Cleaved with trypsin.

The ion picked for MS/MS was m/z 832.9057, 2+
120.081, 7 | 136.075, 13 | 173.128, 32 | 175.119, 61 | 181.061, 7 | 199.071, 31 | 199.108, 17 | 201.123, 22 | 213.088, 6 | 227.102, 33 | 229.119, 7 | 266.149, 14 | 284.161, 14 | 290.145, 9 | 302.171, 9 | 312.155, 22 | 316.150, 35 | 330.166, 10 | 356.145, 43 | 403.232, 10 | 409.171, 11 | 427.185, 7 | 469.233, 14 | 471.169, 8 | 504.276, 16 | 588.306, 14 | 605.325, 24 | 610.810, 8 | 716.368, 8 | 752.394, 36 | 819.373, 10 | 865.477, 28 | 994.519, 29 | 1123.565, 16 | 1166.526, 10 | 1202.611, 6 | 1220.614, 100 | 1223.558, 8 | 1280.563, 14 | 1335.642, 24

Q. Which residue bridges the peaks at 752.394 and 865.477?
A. Spacing 113.083 -> leucine or isoleucine (L/I), residue mass 113.084.

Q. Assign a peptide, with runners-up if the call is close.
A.
1. (ac)-SSIDPEELFTTLDR (confidence 99%)

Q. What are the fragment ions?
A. 120.081 Imm-F; 173.128 internal SI-CO; 175.119 y1; 199.071 b2-H2O; 199.108 internal PE-CO; 201.123 internal SI; 213.088 internal DP; 227.102 internal PE; 229.119 internal ID; 290.145 y2; 302.171 a3; 312.155 b3-H2O; 316.150 internal SID; 330.166 b3; 356.145 internal PEE; 403.232 y3; 427.185 b4-H2O; 469.233 internal PEEL; 471.169 internal DPEE; 504.276 y4; 605.325 y5; 610.810 y10(2+); 752.394 y6; 865.477 y7; 994.519 y8; 1123.565 y9; 1202.611 y10-H2O; 1220.614 y10; 1335.642 y11